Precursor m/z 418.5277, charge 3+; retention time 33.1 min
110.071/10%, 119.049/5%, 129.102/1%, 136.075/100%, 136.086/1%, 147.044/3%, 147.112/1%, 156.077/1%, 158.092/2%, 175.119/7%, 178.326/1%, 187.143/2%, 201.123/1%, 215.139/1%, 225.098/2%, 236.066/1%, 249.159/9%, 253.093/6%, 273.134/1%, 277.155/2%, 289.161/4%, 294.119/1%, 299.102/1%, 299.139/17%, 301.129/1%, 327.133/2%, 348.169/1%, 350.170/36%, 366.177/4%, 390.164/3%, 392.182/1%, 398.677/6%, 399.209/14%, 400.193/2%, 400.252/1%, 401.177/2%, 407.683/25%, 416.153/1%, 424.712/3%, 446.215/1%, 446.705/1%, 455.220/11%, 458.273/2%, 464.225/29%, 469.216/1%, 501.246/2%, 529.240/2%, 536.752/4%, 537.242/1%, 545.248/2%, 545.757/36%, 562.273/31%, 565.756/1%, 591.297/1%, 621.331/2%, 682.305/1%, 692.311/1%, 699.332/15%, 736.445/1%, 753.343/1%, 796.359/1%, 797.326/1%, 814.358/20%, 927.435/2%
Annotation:
175.119,y1
399.209,y3
562.273,y4
699.332,y5
350.170,y5²⁺
814.358,y6
407.683,y6²⁺
927.435,y7
464.225,y7²⁺
545.757,y8²⁺
327.133,b2
158.092,y1-NH3
156.077,y2-NH3²⁺
545.248,y4-NH3
682.305,y5-NH3
797.326,y6-NH3
398.677,y6-H2O²⁺
455.220,y7-H2O²⁺
536.752,y8-H2O²⁺
299.139,a2
225.098,AH(+15.99) internal
249.159,YL-CO internal
253.093,DH internal
273.134,HY-CO internal
277.155,YL internal
301.129,HY internal
366.177,LDH internal
392.182,YLD internal
416.153,DHY internal
529.240,YLDH internal
110.071,immonium H
136.075,immonium Y
Assignment: YYLDHYAH(+15.99)R (confidence 75%)
Observed mass: 1252.561 Da

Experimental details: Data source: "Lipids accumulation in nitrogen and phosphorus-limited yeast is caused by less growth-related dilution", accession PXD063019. The study covers Yarrowia lipolytica and Rhodotorula toruloides. Recorded for this sample: strain: IFO0880; material: cells; method: label-free data-dependent acquisition, Orbitrap Fusion Lumos. Enzyme: trypsin. Fragmentation method: HCD.